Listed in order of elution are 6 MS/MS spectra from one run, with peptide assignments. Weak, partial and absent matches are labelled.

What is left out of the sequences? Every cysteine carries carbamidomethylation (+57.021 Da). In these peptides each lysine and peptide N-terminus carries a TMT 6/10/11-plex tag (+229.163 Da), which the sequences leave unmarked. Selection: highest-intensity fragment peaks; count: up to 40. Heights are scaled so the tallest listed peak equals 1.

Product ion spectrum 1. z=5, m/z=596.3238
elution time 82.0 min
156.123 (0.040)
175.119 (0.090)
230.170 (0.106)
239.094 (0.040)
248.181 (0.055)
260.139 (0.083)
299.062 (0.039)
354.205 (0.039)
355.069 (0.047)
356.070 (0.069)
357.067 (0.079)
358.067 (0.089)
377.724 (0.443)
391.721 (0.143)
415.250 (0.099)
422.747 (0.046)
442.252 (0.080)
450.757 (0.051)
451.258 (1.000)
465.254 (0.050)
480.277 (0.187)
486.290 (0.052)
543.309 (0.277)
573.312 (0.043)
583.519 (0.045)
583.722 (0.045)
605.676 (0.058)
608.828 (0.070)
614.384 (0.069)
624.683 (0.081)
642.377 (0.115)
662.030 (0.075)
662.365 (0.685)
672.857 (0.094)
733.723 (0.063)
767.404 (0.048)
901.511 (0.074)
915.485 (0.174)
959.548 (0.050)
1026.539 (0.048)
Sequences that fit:
#1 GQAGVM[Oxidation]GFP[Oxidation]GP[Oxidation]KGAAGEP[Oxidation]GKAGER: 70%
Ion assignments: y1 175.12 | whole tag 230.17 | b2 415.25 | y7(2+) 480.28 | b3 486.29 | b4 543.31 | y9(2+) 573.31 | precursor-64(5+) 583.52 | precursor-64(5+) iso1 583.72 | y14(3+) 605.68 | y10(2+) 608.83 | a5 614.38 | y15(3+) 624.68 | b5 642.38 | y16(3+) 662.37 | y12(2+) 672.86 | y7 959.55

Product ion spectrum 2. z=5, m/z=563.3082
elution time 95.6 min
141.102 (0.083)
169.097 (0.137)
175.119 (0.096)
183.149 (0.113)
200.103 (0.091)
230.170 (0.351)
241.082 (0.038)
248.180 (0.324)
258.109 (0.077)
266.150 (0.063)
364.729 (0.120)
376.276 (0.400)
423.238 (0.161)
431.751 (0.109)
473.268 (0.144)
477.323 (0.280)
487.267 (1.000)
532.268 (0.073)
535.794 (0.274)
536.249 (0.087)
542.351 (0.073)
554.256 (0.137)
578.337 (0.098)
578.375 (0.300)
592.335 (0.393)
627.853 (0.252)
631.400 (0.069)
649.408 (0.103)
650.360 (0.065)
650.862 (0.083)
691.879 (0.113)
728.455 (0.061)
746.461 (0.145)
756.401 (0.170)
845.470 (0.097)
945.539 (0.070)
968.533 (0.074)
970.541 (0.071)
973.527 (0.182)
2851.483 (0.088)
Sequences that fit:
#1 RATASEQPLAQEPPASGGSPATTK at M+2: 99%
Ion assignments: internal-PA-28 141.10 | internal-PA 169.10 | internal-AQ 200.10 | whole tag 230.17 | internal-EQ 258.11 | internal-PPA 266.15 | y5-18(2+) 364.73 | y1 376.28 | b6(2+) 423.24 | y2 477.32 | b7(2+) 487.27 | b8(2+) 535.79 | y3 578.38 | b9(2+) 592.34 | b10(2+) 627.85 | y4-18 631.40 | y4 649.41 | y12(2+) 650.36 | y12(2+) iso1 650.86 | b11(2+) 691.88 | y5-18 728.46 | y5 746.46 | b12(2+) 756.40 | b6 845.47 | b7 973.53

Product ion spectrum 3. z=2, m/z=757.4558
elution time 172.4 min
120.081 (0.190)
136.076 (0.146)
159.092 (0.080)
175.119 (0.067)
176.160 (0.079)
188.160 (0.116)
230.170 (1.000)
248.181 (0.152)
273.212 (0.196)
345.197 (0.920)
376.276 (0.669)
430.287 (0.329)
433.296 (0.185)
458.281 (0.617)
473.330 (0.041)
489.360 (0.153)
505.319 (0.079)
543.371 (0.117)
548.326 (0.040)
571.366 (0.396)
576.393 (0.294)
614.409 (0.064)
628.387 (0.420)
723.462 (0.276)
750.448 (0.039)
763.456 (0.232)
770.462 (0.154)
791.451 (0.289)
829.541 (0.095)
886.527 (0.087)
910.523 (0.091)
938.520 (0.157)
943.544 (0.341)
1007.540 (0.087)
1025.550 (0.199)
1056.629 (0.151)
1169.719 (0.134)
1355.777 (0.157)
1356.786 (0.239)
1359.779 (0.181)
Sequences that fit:
#1 DLLGYFSLK: 99%
Ion assignments: imm. F 120.08 | imm. Y 136.08 | whole tag 230.17 | b1 345.20 | y1 376.28 | a2 430.29 | b2 458.28 | y2 489.36 | a3 543.37 | b3 571.37 | y3 576.39 | b4 628.39 | y4 723.46 | a5 763.46 | b5 791.45 | y5 886.53 | a6 910.52 | b6 938.52 | y6 943.54 | b7-18 1007.54 | b7 1025.55 | y7 1056.63 | y8 1169.72

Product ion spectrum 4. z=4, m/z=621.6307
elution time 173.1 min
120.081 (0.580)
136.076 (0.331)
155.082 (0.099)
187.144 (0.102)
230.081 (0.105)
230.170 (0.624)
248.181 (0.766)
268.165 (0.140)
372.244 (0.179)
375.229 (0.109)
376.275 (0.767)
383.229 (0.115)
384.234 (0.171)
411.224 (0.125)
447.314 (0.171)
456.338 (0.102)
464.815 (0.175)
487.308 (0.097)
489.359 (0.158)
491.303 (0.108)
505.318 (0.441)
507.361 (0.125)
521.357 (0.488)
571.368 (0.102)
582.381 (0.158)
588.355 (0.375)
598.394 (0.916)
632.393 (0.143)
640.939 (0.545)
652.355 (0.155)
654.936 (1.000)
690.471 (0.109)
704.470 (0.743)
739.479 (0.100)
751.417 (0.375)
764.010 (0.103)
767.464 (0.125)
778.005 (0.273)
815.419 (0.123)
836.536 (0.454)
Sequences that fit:
#1 VLEKLPGLVFLYM[Oxidation]EK at M+1: 99%
Ion assignments: imm. F 120.08 | imm. Y 136.08 | internal-PG 155.08 | whole tag 230.17 | internal-LPG 268.17 | y1 376.28 | b4(2+) 464.82 | y2-18 487.31 | y2 505.32 | b5(2+) 521.36 | b3 571.37 | y3-64 588.36 | b7(2+) 598.39 | y3 652.36 | b8(2+) 654.94 | b9(2+) 704.47 | y4-64 751.42 | b10(2+) 778.01 | y4 815.42

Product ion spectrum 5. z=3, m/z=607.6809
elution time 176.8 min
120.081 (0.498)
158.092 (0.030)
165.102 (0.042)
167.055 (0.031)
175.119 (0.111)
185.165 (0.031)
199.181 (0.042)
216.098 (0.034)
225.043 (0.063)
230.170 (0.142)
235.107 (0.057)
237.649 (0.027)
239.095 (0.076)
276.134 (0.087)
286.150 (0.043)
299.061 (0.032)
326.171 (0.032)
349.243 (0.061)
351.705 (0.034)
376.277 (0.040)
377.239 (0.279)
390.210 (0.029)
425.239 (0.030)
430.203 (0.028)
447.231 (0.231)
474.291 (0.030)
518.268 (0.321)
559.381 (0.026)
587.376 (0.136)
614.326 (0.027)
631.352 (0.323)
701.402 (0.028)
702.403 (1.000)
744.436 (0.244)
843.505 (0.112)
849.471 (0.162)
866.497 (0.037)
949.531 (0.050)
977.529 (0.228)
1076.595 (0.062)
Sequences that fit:
#1 FPLDFQVILAGSQR at M+1: 99%
Ion assignments: imm. F 120.08 | y1-17 158.09 | y1 175.12 | internal-SQ 216.10 | whole tag 230.17 | internal-FQ 276.13 | y2-17 286.15 | internal-PLD 326.17 | a1 349.24 | b1 377.24 | y3 390.21 | y4-17 430.20 | y4 447.23 | b2 474.29 | y5 518.27 | a3 559.38 | b3 587.38 | y6-17 614.33 | y6 631.35 | b4 702.40 | y7 744.44 | y8 843.51 | b5 849.47 | a6 949.53 | b6 977.53 | b7 1076.60

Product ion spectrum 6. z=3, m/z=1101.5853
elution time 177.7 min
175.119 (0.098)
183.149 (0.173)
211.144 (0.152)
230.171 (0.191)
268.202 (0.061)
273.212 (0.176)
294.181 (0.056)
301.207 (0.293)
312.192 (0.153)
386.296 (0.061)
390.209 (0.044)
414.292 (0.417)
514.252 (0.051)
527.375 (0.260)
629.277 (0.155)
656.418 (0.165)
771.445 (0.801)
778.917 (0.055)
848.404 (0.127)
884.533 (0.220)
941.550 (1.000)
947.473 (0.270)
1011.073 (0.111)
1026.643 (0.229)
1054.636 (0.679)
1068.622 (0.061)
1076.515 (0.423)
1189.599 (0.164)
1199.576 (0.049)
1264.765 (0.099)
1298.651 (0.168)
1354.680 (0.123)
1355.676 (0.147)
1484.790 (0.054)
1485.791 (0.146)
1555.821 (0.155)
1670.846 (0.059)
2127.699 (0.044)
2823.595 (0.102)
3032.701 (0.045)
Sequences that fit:
#1 AILEDLGLPLTSDDALM[Oxidation]VLEVCQAVSQR at M+1: 90%
Ion assignments: y1 175.12 | internal-LP-28 183.15 | internal-LP 211.14 | whole tag 230.17 | a1 273.21 | internal-PLT-18 294.18 | b1 301.21 | internal-PLT 312.19 | a2 386.30 | y3 390.21 | b2 414.29 | internal-PLTSD 514.25 | b3 527.38 | internal-PLTSDD 629.28 | b4 656.42 | b5 771.45 | y7 848.40 | b6 884.53 | b7 941.55 | y8 947.47 | a8 1026.64 | b8 1054.64 | y9 1076.52 | y10 1189.60 | b10 1264.77 | y13-64 1484.79 | y13-64 iso1 1485.79 | y14-64 1555.82 | y15-64 1670.85

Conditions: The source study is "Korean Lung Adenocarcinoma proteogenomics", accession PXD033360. Material from Homo sapiens was analysed. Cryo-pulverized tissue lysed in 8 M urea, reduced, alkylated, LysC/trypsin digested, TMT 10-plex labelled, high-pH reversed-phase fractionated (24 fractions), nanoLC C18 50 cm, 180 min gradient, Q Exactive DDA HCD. Sample details: material: lung tissue; clinical group: never-smoker lung adenocarcinoma without EGFR or ALK alteration; extract: tryptic peptides, high-pH reversed-phase fraction, global proteome; fraction: 4. Enzyme: trypsin. Which instrument and fragmentation? Q Exactive and HCD.